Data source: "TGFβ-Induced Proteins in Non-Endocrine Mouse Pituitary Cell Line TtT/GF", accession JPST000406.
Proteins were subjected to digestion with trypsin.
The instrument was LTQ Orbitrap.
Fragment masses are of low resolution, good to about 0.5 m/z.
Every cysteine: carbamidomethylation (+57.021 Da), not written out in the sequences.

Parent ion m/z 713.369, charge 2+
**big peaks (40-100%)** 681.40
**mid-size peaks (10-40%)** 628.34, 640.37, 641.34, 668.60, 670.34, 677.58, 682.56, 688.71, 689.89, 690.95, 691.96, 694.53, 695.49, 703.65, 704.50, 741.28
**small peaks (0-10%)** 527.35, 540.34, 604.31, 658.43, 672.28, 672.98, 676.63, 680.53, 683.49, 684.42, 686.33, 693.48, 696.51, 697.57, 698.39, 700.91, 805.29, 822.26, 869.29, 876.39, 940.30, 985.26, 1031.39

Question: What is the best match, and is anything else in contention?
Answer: GISDLAQHYLM[Oxidation]R[Label:13C(6)], probability 0.99

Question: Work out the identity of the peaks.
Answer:
604.31: y4
741.28: y5
869.29: y6
940.30: y7
527.35: y8^2
628.34: y10^2
822.26: b8
985.26: b9
805.29: b8-NH3
704.50: precursor-H2O^2